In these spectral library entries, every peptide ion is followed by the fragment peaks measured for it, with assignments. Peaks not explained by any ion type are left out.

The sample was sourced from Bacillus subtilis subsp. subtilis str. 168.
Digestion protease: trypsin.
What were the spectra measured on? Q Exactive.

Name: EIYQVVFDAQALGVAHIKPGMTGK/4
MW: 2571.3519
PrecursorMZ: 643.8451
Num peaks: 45
101.071 18 imm(Q)
110.072 14 imm(H)
120.081 100 imm(F)
129.103 21 y1-H2O
136.076 96 imm(Y)
147.113 13 y1
159.077 13 int(TG)
171.149 19 int(VV-CO)
187.072 13 int(DA)
199.144 10 int(VV)
200.103 18 int(AQ)
200.139 8 int(QV-CO)
204.134 12 y2
215.139 61 a2
228.135 8 int(QV)
242.151 11 int(ALG)
243.134 26 b2
263.103 42 int(FD)
292.130 75 int(YQ)
305.183 15 y3
334.140 10 int(FDA)
362.172 13 int(VFD)
386.167 10 int(DAQA)
388.188 17 b3-H2O
391.198 19 int(YQV)
405.215 12 int(IYQ)
462.201 9 int(FDAQ)
516.246 21 b4-H2O
534.257 19 b4
590.296 70 y6
615.312 25 b5-H2O
633.324 28 b5
718.393 32 y7
732.394 17 b6
831.477 22 y8
968.539 36 y9
1039.572 22 y10
1195.665 99 y12
1308.746 60 y13
1379.785 68 y14
1490.817 27 y15-NH3
1507.847 12 y15
1578.885 25 y16
1693.908 29 y17
1840.977 35 y18
Confidence: near certain

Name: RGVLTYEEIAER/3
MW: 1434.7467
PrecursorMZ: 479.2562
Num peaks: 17
102.055 23 imm(E)
136.076 100 imm(Y)
158.093 4 y1-NH3
175.119 33 y1
304.160 10 y2
313.197 7 b3
375.199 34 y3
426.279 14 b4
488.281 25 y4
509.316 15 b5-H2O
527.328 23 b5
617.323 20 y5
662.395 8 a6
690.391 18 b6
746.364 10 y6
819.440 9 b7
948.472 7 b8
Confidence: near certain